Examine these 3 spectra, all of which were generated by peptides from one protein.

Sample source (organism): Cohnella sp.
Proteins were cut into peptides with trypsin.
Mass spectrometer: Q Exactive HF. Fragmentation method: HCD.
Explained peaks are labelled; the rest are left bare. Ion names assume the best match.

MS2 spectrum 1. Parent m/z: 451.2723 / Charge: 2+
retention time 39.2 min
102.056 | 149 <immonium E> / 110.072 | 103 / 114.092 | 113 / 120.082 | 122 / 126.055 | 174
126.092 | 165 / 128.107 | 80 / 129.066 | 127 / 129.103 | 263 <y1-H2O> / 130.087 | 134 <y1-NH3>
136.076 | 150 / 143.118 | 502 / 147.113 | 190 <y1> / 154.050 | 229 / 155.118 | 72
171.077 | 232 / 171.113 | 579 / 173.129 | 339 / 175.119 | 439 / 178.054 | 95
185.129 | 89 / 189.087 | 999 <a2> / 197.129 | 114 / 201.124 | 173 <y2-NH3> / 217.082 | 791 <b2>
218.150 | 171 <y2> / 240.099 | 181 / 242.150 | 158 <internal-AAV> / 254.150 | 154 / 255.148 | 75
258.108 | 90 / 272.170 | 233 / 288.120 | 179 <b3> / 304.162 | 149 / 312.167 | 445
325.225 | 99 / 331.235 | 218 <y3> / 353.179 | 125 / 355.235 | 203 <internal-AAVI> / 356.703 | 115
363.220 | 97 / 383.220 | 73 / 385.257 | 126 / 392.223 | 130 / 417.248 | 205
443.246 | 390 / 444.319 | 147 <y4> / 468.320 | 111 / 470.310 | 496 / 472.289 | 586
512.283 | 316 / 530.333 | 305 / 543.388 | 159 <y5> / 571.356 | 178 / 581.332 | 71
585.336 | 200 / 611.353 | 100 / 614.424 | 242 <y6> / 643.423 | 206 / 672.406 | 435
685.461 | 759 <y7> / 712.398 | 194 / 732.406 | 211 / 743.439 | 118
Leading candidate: SEAAVILAK
Estimated confidence: 99%
Other contenders: n/a

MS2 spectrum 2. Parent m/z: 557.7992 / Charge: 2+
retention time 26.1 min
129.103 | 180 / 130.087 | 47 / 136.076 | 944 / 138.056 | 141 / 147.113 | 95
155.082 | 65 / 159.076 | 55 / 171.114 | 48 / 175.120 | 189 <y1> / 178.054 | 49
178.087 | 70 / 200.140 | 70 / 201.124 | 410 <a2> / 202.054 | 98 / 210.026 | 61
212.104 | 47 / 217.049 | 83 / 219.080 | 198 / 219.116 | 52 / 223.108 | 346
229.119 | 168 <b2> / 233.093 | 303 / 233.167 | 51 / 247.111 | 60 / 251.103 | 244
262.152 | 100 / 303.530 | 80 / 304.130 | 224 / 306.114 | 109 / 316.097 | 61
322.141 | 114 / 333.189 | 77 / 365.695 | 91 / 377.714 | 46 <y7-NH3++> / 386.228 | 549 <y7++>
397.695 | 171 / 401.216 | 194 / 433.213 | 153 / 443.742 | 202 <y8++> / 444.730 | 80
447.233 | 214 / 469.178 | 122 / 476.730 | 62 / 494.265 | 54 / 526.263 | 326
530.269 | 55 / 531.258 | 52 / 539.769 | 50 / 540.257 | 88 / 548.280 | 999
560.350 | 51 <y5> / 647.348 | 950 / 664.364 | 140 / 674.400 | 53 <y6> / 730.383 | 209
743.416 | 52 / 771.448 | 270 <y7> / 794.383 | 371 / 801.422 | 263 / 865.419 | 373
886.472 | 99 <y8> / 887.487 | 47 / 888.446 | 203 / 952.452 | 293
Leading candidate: DIDPNGKVTR
Estimated confidence: 98%
Other contenders: n/a
Probably co-isolated: YSAM[Oxidation]VTNASR [z=2] - b2 251.103, y2 262.152, b3 322.141, y3 333.189, y4 447.233, b4 469.178, y5 548.280, y6 647.348, y7 794.383, y8 865.419, y9 952.452

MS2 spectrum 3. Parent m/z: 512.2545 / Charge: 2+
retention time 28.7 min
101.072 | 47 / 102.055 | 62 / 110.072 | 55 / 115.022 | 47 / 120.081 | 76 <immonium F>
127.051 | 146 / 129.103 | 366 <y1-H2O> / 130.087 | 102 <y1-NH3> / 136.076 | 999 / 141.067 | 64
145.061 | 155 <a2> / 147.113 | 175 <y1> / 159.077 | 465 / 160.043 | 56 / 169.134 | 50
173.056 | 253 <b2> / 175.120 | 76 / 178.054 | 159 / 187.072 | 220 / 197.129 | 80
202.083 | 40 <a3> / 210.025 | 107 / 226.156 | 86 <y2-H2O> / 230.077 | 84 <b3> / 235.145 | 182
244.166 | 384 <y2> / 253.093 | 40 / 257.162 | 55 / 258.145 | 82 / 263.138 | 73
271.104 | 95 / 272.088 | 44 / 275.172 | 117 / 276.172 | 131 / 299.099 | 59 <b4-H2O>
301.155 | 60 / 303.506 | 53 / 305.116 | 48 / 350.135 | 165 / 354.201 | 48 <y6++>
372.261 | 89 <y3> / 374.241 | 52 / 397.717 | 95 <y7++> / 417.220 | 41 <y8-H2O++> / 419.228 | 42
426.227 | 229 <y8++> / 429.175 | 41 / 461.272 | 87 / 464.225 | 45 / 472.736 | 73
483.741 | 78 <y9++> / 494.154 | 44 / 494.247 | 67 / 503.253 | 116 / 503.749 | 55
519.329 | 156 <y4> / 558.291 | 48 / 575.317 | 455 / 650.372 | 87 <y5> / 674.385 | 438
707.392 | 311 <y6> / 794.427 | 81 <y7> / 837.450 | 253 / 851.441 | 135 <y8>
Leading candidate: GDGSGMFKPK
Estimated confidence: 99%
Other contenders: n/a

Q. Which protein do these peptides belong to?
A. S-layer homology domain-containing protein (KB449_16070, A0ABT6TI58, Cohnella hashimotonis).

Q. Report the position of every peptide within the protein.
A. GDGSGMFKPK (51-60), DIDPNGKVTR (121-130), SEAAVILAK (195-203).

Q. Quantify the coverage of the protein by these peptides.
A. 29 out of 309 residues (9%).